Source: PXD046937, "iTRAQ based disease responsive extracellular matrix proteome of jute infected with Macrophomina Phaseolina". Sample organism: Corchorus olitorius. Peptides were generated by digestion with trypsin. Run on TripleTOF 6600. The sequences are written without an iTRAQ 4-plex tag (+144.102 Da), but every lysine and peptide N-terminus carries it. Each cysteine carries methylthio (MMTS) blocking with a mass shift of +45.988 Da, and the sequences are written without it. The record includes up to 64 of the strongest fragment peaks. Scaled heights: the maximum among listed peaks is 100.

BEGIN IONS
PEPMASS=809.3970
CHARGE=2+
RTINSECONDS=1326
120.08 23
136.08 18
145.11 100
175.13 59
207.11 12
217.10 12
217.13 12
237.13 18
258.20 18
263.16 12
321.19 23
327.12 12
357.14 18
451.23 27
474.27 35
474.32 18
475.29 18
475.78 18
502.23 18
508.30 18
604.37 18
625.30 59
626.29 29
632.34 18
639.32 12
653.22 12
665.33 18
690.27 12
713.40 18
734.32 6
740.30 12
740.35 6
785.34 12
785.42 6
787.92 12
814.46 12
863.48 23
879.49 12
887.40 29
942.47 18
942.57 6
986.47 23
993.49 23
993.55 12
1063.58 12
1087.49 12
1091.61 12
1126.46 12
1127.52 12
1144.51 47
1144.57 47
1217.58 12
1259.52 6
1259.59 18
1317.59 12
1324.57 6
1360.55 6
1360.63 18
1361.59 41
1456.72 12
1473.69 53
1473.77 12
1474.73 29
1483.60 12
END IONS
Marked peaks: y(3) 451.23; y(5) 625.30; y(6) 740.30; y(7) 887.40; y(8) 986.47; y(9) 1087.49; y(10) 1144.51; y(11) 1259.59; y(12) 1360.63; b(1) 258.20; b(3) 474.27; b(5) 632.34; b(8) 993.49; y(10)-NH3 1127.52; b(6)-H2O 713.40; intact tag 145.11; y(5)+i 626.29
Proposed peptide: LTDGTVFDSSFER, probability 99%
Modifications: only the fixed ones
Calculated monoisotopic mass: 1616.7804 Da
Bonds covered: 9 of 12
Protein: peptidylprolyl isomerase (COLO4_16001, A0A1R3JKD1)
Position in protein: 61-73
Protein's organism: Corchorus olitorius
Precursor neutral mass: 1616.779 Da